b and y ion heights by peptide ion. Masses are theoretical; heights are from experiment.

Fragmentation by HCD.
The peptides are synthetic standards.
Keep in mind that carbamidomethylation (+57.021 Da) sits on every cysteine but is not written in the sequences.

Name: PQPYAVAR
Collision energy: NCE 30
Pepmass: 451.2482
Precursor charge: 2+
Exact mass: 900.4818
mass|int|label
175.119|0.046|y1
226.119|0.352|b2
246.156|0.017|y2
290.166|0.005|y5++
338.692|0.073|y6++
345.224|0.023|y3
416.262|0.047|y4
579.325|0.059|y5
676.378|1.000|y6
804.436|0.037|y7

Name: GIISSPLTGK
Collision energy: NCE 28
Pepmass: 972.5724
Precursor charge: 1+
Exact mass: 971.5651
mass|int|label
147.113|0.004|y1
171.113|0.012|b2
204.134|0.019|y2
284.197|0.063|b3
305.182|0.145|y3
371.229|0.022|b4
418.266|0.020|y4
458.261|0.037|b5
515.319|1.000|y5
555.314|0.047|b6
602.351|0.236|y6
668.398|0.045|b7
689.383|0.285|y7
769.445|0.071|b8
802.467|0.118|y8
826.467|0.027|b9

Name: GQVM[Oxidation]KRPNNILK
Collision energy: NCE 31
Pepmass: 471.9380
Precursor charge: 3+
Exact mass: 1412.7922
mass|int|label
147.113|0.580|y1
186.087|0.919|b2
260.197|0.239|y2
285.156|0.132|b3
349.713|0.017|y6++
358.697|0.039|b6++
373.281|0.021|y3
427.764|0.083|y7++
432.191|0.025|b4
464.245|0.042|b8++
487.324|0.013|y4
491.811|0.179|y8++
521.267|0.559|b9++
560.286|0.067|b5
565.329|0.421|y9++
577.809|0.332|b10++
614.863|1.000|y10++
634.351|0.137|b11++
678.893|0.009|y11++
698.420|0.087|y6
716.387|0.017|b6
854.521|0.008|y7
982.616|0.010|y8
1041.526|0.011|b9
1154.610|0.007|b10

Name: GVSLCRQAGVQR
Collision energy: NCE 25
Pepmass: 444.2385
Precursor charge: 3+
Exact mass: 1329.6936
mass|int|label
157.097|0.076|b2
175.119|0.016|y1
244.129|0.023|b3
303.178|0.011|y2
402.246|0.007|y3
407.736|0.024|y7++
459.267|0.046|y4
465.235|0.005|b9++
487.751|0.180|y8++
514.769|0.003|b10++
530.305|0.017|y5
544.293|0.120|y9++
578.798|0.015|b11++
587.809|1.000|y10++
658.363|0.008|y6
872.441|0.004|b8

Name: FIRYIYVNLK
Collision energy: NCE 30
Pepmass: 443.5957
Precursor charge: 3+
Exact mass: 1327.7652
mass|int|label
147.113|0.377|y1
209.134|0.051|b3++
237.158|0.014|y4++
260.197|0.336|y2
261.160|0.078|b2
290.666|0.080|b4++
318.689|0.071|y5++
347.208|0.010|b5++
374.240|0.615|y3
417.261|0.456|b3
473.308|0.786|y4
534.814|0.772|y8++
580.324|0.670|b4
591.356|0.991|y9++
636.372|1.000|y5
693.408|0.586|b5
749.456|0.050|y6
856.472|0.187|b6
912.519|0.027|y7
955.540|0.031|b7
1069.583|0.029|b8

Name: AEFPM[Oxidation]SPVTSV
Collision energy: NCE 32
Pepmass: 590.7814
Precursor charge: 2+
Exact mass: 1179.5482
mass|int|label
118.086|0.361|y1
201.087|0.589|b2
205.118|1.000|y2
306.166|0.207|y3
348.155|0.093|b3
502.287|0.131|y5
589.319|0.079|y6
679.276|0.219|b6
833.407|0.123|y8
875.397|0.092|b8
976.444|0.082|b9

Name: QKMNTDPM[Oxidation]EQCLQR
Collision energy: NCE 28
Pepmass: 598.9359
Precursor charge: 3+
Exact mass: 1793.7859
mass|int|label
175.119|0.082|y1
257.161|0.010|b2
288.650|0.022|y4++
303.178|0.089|y2
352.679|0.011|y5++
359.663|0.029|b6++
388.201|0.028|b3
408.189|0.028|b7++
416.262|0.074|y3
417.200|0.008|y6++
481.707|0.029|b8++
490.718|0.020|y7++
539.244|1.000|y8++
546.228|0.036|b9++
576.292|0.249|y4
596.758|0.028|y9++
603.292|0.020|b5
610.258|0.015|b10++
647.282|0.007|y10++
690.273|0.013|b11++
704.351|0.195|y5
718.319|0.250|b6
746.815|0.006|b12++
810.844|0.007|b13++
815.372|0.031|b7
833.393|0.230|y6
833.871|0.014|y13++
962.407|0.017|b8
980.429|0.053|y7
1077.482|0.072|y8
1091.450|0.010|b9
1192.509|0.008|y9

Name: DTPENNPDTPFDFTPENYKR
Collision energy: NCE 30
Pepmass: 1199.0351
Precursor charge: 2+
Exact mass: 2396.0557
mass|int|label
175.119|0.208|y1
217.082|0.015|b2
303.214|0.063|y2
314.135|0.086|b3
443.177|0.056|b4
466.277|0.050|y3
557.220|0.066|b5
580.320|0.136|y4
671.263|0.190|b6
707.344|0.037|y11++
757.867|0.094|y12++
768.316|0.129|b7
806.416|0.647|y6
863.907|0.248|y14++
883.343|0.027|b8
907.463|0.214|y7
920.929|0.120|y15++
977.950|0.105|y16++
984.391|0.103|b9
1042.471|0.024|y17++
1054.532|0.445|y8
1090.998|0.862|y18++
1141.522|0.179|y19++
1169.559|0.161|y9
1228.512|0.020|b11
1316.627|0.048|y10
1343.539|0.020|b12
1413.680|1.000|y11
1490.607|0.020|b13
1514.727|0.343|y12
1591.655|0.022|b14
1629.754|0.056|y13
1726.807|0.569|y14
1840.850|0.049|y15
1954.893|0.017|y16

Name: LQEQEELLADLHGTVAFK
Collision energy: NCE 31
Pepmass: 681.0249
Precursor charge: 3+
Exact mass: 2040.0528
mass|int|label
147.113|0.655|y1
183.113|0.098|y3++
242.150|0.226|b2
294.181|0.337|y2
365.218|0.293|y3
371.193|0.203|b3
380.211|0.373|y7++
436.753|0.342|y8++
494.267|0.290|y9++
529.785|0.860|y10++
586.327|1.000|y11++
622.356|0.784|y6
642.869|0.522|y12++
707.390|0.498|y13++
759.415|0.725|y7
771.912|0.807|y14++
835.941|0.492|y15++
872.499|0.407|y8
900.462|0.600|y16++
987.526|0.459|y9
1058.563|0.766|y10
1171.647|0.414|y11
1284.731|0.215|y12

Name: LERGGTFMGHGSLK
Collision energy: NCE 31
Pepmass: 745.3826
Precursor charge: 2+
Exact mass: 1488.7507
mass|int|label
147.113|0.232|y1
243.134|0.048|b2
260.197|0.101|y2
347.229|0.193|y3
399.235|0.094|b3
404.250|0.467|y4
541.309|0.105|y5
543.761|0.258|b10++
572.272|0.629|b11++
598.331|0.152|y6
615.788|1.000|b12++
624.319|0.247|y12++
672.330|0.437|b13++
761.394|0.110|b7
876.440|0.057|y8
892.435|0.166|b8
949.456|0.352|b9
1034.509|0.052|y10
1086.515|0.317|b10
1091.530|0.117|y11
1143.536|0.177|b11
1230.568|0.083|b12

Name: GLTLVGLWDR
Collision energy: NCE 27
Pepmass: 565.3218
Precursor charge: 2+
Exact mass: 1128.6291
mass|int|label
171.113|0.122|b2
175.119|0.059|y1
272.160|0.287|b3
290.146|0.038|y2
373.203|0.034|y6++
385.245|0.162|b4
429.745|0.015|y7++
476.225|0.144|y3
480.269|0.035|y8++
484.313|0.089|b5
536.811|0.001|y9++
541.334|0.014|b6
589.309|0.093|y4
646.331|1.000|y5
654.419|0.009|b7
745.399|0.580|y6
840.498|0.002|b8
858.483|0.153|y7
959.531|0.121|y8